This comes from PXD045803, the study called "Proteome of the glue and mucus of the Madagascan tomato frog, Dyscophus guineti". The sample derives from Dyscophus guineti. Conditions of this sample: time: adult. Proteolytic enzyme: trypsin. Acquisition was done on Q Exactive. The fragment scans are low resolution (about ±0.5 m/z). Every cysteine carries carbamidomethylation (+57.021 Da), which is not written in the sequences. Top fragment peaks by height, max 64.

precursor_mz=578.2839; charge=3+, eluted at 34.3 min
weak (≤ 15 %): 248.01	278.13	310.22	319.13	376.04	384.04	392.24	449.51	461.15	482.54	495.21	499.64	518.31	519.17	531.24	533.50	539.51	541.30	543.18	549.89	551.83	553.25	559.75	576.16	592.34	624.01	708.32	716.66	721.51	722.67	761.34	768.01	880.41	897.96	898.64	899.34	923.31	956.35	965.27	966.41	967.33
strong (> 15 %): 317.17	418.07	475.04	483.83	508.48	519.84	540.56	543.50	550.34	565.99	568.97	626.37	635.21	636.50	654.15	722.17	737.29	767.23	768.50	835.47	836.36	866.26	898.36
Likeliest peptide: HPSVPFGLMLN[Deamidated]GYGDK
Chance of being right: 98%
PTMs: deamidation on N11
Chemical formula: C79H117N19O23S
Precursor mass error: +0.5 ppm
Bonds covered: 7 of 15
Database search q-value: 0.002
Protein: PRIT domain-containing protein (A0AAU7BBB6)
Position in protein: 2370-2385
Residues whose order the peaks leave open: H1-P5, F6-G7, N11-G12, G14-K16
Peak identities: y3 = 319.13, y7++ = 384.04, b8++ = 418.07, b9++ = 483.83, b5 = 518.31, b10++ = 540.56, b12++ = 626.37, y6 = 654.15, b7 = 722.17, y7 = 767.23, b8 = 835.47, b8 M+1 = 836.36, y8-H2O = 880.41, y8 = 898.36